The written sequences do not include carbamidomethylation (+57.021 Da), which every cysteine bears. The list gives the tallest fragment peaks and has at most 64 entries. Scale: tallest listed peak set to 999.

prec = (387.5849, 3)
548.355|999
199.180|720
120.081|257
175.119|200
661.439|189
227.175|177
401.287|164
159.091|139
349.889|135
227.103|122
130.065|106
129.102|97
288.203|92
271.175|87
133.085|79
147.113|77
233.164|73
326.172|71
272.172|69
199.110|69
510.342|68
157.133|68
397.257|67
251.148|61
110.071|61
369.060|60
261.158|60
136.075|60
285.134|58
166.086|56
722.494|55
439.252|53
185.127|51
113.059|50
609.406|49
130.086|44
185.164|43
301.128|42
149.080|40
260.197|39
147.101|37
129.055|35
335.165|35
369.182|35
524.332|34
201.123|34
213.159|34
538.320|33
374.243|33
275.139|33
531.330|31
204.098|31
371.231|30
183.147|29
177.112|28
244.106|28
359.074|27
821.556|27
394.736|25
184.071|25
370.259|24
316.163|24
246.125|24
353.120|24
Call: LPEVLVIHLK
Confidence: 0.90
Other candidates: ILTITAFLLR - 0.05
Molecular formula: C56H97N13O13
Observed mass: 1159.733 Da
Fragment annotation, assuming the first: {"y9+++": 349.89, "y1-H2O+": 129.10, "y1+": 147.11, "y4+": 510.34, "y3+": 397.26, "immonium H": 110.07, "y6+": 722.49, "b4+": 439.25, "y5+": 609.41, "y1-NH3+": 130.09, "y2+": 260.20, "y9++": 524.33, "a2+": 183.15, "y7+": 821.56}

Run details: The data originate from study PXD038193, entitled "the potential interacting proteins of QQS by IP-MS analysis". Species of origin: Arabidopsis thaliana. Sample details: material: anthers; time: flower stage 12-15; genotype: QQS overexpression (35S:QQS-GFP); extract: anti-GFP immunoprecipitation. Proteins were cut into peptides with trypsin. Fragmentation by HCD; spectra measured on LTQ.